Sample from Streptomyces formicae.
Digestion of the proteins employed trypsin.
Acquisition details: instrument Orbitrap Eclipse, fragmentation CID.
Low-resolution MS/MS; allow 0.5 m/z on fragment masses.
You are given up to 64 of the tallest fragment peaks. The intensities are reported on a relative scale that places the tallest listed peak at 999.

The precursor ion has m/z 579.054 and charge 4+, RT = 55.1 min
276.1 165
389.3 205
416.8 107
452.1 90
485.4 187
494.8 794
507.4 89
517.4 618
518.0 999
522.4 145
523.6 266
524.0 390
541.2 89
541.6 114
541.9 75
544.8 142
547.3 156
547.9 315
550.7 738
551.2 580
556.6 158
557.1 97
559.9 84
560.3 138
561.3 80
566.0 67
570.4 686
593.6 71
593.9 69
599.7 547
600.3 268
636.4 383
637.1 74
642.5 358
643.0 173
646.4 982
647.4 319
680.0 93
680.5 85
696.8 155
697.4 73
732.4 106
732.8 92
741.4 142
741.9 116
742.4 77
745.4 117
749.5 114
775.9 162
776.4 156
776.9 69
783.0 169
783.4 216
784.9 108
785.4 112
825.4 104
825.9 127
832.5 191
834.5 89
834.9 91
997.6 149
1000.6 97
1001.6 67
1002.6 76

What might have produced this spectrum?
(+304.21)-MAELTAHHTGQSVEQITR, 99%

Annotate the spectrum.
276.1 y2 | 389.3 y3 | 494.8 b11^3 | 507.4 b2 | 517.4 y4 | 524.0 b12^3 | 559.9 y10^2 | 599.7 b14^3 | 636.4 b3 | 642.5 b15^3 | 646.4 y5 | 647.4 y5 iso1 | 696.8 y12^2 | 732.4 y13^2 or b11-H2O^2 | 741.4 b11^2 | 745.4 y6 | 749.5 b4 | 783.0 y14^2 | 784.9 b12^2 | 832.5 y7 | 834.5 b13^2 | 1000.6 y9-NH3 | 1001.6 y9-NH3 iso1

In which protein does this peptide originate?
ATP-dependent Clp protease proteolytic subunit (clpP, A0A291Q7J5), residues 151 to 168.

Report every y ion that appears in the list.
y2, y3, y4, y5, y6, y7, y10, y12 and y14.